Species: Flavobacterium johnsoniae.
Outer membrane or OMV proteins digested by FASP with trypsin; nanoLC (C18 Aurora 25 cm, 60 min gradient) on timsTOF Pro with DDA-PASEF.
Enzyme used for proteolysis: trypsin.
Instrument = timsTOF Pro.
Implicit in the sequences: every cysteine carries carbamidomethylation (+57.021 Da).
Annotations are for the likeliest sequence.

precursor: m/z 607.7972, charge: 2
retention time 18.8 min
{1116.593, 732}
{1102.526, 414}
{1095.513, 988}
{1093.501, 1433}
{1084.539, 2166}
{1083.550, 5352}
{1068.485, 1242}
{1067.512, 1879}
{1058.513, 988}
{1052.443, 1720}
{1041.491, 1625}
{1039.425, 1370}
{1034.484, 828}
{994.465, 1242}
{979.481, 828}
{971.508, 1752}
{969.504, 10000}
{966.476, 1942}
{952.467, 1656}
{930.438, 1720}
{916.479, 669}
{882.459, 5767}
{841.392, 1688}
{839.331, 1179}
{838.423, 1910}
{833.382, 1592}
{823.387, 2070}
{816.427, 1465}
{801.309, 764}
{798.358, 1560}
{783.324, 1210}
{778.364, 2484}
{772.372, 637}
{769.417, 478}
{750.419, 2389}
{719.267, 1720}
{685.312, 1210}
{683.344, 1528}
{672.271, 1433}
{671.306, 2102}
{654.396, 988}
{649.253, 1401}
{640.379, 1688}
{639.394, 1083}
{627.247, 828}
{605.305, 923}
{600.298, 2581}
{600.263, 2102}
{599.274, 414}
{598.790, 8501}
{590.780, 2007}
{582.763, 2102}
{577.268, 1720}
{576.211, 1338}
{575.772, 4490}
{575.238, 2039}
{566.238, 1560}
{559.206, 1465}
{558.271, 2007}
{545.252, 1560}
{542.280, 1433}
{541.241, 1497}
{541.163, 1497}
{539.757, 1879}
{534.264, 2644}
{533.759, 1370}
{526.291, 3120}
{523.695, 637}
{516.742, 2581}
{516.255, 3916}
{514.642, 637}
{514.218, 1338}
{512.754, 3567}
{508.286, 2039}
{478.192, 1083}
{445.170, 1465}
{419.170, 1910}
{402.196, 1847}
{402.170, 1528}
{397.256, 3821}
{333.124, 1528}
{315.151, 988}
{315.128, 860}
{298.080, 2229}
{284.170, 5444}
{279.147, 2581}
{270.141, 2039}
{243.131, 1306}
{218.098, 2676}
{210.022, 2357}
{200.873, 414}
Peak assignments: 284.170 (y2+ +HK); 397.256 (y3+ +I); 639.394 (y5+ +IE); 882.459 (y7+ +NE); 969.504 (y8+ +S); 1083.550 (y9+ +N); 542.280 (y9++); 333.124 (b3+ +MNS); 576.211 (b5+ +NE); 1068.485 (b9+); 508.286 (y4-H2O+); 750.419 (y6-H2O+); 952.467 (y8-NH3+); 533.759 (y9-NH3++); 672.271 (b6-NH3+); 801.309 (b7-NH3+); 218.098 (a2+); 598.790 (prec-H2O++); 599.274 (prec-NH3++); 445.170 (int. NSNE)
What it could be:
1. MNSNEIEIHK (very high, 99%)
Mods: none; Formula: C50H83N15O18S; Calculated monoisotopic mass: 1213.5761 Da; Error: +3.1 ppm; Share of listed intensity explained: 34%; Backbone bonds with an ion: 7 of 9; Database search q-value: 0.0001; Observed mass: 1213.580 Da